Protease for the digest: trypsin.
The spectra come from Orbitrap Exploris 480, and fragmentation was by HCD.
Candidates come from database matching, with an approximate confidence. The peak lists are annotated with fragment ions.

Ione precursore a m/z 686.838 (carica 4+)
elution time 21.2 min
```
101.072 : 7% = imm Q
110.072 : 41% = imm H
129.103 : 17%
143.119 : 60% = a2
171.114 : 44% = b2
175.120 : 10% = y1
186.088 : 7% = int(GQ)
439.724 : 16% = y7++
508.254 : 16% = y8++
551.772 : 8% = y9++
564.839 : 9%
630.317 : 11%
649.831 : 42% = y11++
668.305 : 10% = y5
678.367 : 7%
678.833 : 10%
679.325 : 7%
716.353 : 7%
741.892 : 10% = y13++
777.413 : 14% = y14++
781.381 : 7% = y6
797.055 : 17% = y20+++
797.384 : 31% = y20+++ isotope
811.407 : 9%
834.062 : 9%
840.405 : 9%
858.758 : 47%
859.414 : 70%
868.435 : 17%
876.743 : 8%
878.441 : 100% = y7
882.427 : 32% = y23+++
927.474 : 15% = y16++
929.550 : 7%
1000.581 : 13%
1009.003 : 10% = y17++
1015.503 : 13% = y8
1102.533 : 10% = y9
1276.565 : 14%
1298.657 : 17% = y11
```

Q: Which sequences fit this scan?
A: VAGQNEEYHYALAPVSHPINYSER
Confidence: 99%

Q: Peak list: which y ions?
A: y1, y5, y6, y7, y8, y9, y11, y13, y14, y16, y17, y20 and y23.

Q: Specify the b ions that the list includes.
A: b2.